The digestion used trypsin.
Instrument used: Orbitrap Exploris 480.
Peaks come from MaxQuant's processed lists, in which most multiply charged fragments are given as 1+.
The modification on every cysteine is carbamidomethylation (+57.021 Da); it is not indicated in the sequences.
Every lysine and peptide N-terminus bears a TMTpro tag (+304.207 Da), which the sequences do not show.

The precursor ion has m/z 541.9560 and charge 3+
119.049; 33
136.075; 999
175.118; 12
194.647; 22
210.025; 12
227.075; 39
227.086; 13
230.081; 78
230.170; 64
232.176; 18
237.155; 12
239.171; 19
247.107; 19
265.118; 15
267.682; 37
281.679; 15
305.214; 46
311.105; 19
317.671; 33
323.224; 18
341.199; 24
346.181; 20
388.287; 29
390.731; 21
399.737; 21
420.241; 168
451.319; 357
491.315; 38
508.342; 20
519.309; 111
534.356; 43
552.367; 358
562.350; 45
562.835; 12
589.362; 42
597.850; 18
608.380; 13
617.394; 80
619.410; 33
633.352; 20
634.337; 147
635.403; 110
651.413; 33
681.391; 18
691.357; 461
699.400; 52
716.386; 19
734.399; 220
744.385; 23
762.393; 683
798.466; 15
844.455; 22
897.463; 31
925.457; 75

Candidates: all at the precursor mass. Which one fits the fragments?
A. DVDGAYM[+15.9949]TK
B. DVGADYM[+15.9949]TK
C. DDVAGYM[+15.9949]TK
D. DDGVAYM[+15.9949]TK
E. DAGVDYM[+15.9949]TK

A
Matched b and y ion counts: 9 for A, 7 for B, 7 for C, 7 for D and 6 for E.

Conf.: confident, 99%
Marked peaks:
mz,ion
136.075,imm(Y)
762.393,b5
691.357,b4
552.367,y2
451.319,y1
734.399,a5
420.241,b1
634.337,b3
519.309,b2
635.403,y3-CH4SO
925.457,b6
699.400,y3
305.214,tag ion
534.356,y2-H2O
491.315,a2
267.682,y2-H2O^2
897.463,a6
341.199,y3-H2O^2
744.385,b5-H2O
844.455,y4-H2O
311.105,int YM[+15.9949]
681.391,y3-H2O
798.466,y4-CH4SO